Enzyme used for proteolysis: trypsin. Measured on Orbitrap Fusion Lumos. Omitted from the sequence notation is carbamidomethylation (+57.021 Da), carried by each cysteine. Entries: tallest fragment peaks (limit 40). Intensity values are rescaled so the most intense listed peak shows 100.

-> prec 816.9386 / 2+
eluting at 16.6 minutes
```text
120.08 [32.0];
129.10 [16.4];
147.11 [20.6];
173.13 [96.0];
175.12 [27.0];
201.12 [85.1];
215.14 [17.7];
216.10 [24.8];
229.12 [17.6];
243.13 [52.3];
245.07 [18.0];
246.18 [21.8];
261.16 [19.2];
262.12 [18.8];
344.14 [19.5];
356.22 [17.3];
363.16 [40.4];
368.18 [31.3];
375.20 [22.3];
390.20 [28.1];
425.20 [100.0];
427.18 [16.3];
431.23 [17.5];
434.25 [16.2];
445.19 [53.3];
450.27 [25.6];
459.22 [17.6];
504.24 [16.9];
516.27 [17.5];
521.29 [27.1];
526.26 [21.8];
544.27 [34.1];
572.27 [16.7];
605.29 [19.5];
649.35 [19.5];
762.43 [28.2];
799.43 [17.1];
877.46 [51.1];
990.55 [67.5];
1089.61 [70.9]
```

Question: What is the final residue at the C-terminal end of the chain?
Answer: K = lysine.

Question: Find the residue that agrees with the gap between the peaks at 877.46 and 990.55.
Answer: A gap of 113.09 fits leucine or isoleucine (L/I), residue mass 113.08.

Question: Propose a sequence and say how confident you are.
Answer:
- SLEDVVIDIQSSLSK	firm, 99%

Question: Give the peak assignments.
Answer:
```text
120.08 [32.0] ?;
129.10 [16.4] y1-H2O;
147.11 [20.6] y1;
173.13 [96.0] a2;
175.12 [27.0] ?;
201.12 [85.1] b2;
215.14 [17.7] LE-CO internal;
216.10 [24.8] QS internal;
229.12 [17.6] ID internal;
243.13 [52.3] LE internal;
245.07 [18.0] ED internal;
246.18 [21.8] ?;
261.16 [19.2] ?;
262.12 [18.8] ?;
344.14 [19.5] EDV internal;
356.22 [17.3] ?;
363.16 [40.4] ?;
368.18 [31.3] ?;
375.20 [22.3] ?;
390.20 [28.1] ?;
425.20 [100.0] ?;
427.18 [16.3] b4-H2O;
431.23 [17.5] ?;
434.25 [16.2] ?;
445.19 [53.3] b4;
450.27 [25.6] ?;
459.22 [17.6] ?;
504.24 [16.9] ?;
516.27 [17.5] a5;
521.29 [27.1] y5;
526.26 [21.8] b5-H2O;
544.27 [34.1] b5;
572.27 [16.7] ?;
605.29 [19.5] ?;
649.35 [19.5] y6;
762.43 [28.2] y7;
799.43 [17.1] ?;
877.46 [51.1] y8;
990.55 [67.5] y9;
1089.61 [70.9] y10
```

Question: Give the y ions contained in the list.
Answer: y1, y5, y6, y7, y8, y9 and y10.

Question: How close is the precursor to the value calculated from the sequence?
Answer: Theoretical m/z = 816.9382, thus error = +0.5 ppm.

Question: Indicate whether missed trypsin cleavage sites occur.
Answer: No.